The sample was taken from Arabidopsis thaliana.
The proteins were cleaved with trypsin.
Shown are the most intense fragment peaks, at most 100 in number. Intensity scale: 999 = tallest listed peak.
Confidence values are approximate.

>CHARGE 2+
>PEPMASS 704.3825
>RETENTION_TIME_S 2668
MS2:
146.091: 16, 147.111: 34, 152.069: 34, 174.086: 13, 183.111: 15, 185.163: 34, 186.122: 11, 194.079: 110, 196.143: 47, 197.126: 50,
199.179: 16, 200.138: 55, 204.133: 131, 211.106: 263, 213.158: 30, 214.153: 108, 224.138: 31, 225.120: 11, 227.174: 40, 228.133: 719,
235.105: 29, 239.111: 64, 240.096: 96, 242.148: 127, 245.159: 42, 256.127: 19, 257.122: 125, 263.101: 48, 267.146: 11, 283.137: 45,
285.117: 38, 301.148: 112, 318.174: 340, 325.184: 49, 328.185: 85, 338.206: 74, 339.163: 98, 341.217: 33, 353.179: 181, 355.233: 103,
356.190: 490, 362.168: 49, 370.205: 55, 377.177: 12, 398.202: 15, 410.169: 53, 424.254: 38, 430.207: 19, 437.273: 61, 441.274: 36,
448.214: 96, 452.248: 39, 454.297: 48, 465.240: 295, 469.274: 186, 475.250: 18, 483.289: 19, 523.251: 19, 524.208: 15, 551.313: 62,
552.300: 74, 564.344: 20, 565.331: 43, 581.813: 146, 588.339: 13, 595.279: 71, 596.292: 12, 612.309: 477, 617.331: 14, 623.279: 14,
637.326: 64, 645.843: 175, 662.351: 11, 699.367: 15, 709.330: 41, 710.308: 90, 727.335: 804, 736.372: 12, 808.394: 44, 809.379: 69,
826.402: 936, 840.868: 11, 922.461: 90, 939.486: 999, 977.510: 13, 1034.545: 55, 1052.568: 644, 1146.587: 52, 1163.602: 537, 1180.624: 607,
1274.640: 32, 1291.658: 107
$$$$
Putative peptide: VQQLLVDFFNGK
Conf.: almost certain
PTMs: none
Chemical formula: C66H102N16O18
Mass error: -3.8 ppm
Matched intensity: 86%
Bond coverage: 10 of 11
Protein: Heat shock 70 kDa protein 3 (HSP70-3, O65719)
Position in protein: 352-363
Precursor neutral mass: 1406.750 Da
Residues the ladder does not order: V1-Q2
Ions assigned: 147.11 = y1; 185.16 = int(LV-CO); 186.12 = y2-H2O; 199.18 = int(LL-CO); 200.14 = a2; 204.13 = y2; 211.11 = b2-NH3; 213.16 = int(LV); 214.15 = int(QL-CO); 227.17 = int(LL); 228.13 = b2; 235.11 = int(DF-CO); 242.15 = int(QL); 257.12 = int(QQ); 263.10 = int(DF); 301.15 = y3-NH3; 318.17 = y3; 328.19 = int(LVD); 339.16 = b3-NH3; 355.23 = int(QLL); 356.19 = b3; 362.17 = int(VDF); 370.21 = int(QQL); 410.17 = int(DFF); 448.21 = y4-NH3; 452.25 = b4-NH3; 454.30 = int(QLLV); 465.24 = y4; 469.27 = b4; 475.25 = int(LVDF); 483.29 = int(QQLL); 524.21 = int(DFFN); 564.34 = b5-H2O; 565.33 = b5-NH3; 581.81 = y10-H2O^2+; 595.28 = y5-NH3; 612.31 = y5; 645.84 = y11-H2O^2+; 709.33 = y6-H2O; 710.31 = y6-NH3; 727.34 = y6; 808.39 = y7-H2O; 809.38 = y7-NH3; 826.40 = y7; 922.46 = y8-NH3; 939.49 = y8; 1052.57 = y9; 1163.60 = y10-NH3; 1180.62 = y10; 1291.66 = y11-NH3